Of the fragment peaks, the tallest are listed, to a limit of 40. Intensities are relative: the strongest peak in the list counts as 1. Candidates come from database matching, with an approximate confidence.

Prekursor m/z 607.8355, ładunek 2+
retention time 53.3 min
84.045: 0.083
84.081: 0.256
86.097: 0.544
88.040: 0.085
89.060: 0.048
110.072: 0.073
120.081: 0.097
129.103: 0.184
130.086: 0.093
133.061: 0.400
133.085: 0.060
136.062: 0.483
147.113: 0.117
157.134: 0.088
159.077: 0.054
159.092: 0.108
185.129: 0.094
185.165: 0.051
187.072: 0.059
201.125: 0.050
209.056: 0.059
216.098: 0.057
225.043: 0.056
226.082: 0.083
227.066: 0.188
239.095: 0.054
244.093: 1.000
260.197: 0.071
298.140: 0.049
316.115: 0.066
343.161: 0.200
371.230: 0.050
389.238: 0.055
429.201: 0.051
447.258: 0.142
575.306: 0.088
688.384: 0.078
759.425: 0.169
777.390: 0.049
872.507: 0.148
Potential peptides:
1. DQVIALADELK (confidence 0.99)
Calculated mass: 1213.6554 Da; Backbone bonds with an ion: 8 of 10; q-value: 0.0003; Measured neutral mass: 1213.656 Da; Order taken from the database: D1-Q2, A7-D8
Assigned peaks:
84.045: 0.083 <immonium E-H2O>
84.081: 0.256 <immonium K-NH3>
86.097: 0.544 <immonium L/I>
88.040: 0.085 <a1>
89.060: 0.048 <n/a>
110.072: 0.073 <n/a>
120.081: 0.097 <n/a>
129.103: 0.184 <y1-H2O>
130.086: 0.093 <y1-NH3>
133.061: 0.400 <n/a>
133.085: 0.060 <n/a>
136.062: 0.483 <n/a>
147.113: 0.117 <y1>
157.134: 0.088 <int(IA-CO)>
159.077: 0.054 <int(AD-CO)>
159.092: 0.108 <n/a>
185.129: 0.094 <int(IA)>
185.165: 0.051 <n/a>
187.072: 0.059 <int(AD)>
201.125: 0.050 <n/a>
209.056: 0.059 <n/a>
216.098: 0.057 <a2>
225.043: 0.056 <n/a>
226.082: 0.083 <b2-H2O>
227.066: 0.188 <b2-NH3>
239.095: 0.054 <n/a>
244.093: 1.000 <b2>
260.197: 0.071 <y2>
298.140: 0.049 <n/a>
316.115: 0.066 <int(ADE)>
343.161: 0.200 <b3>
371.230: 0.050 <y3-H2O>
389.238: 0.055 <y3>
429.201: 0.051 <int(LADE)>
447.258: 0.142 <n/a>
575.306: 0.088 <y5>
688.384: 0.078 <y6>
759.425: 0.169 <y7>
777.390: 0.049 <n/a>
872.507: 0.148 <y8>

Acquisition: Proteins were subjected to digestion with trypsin.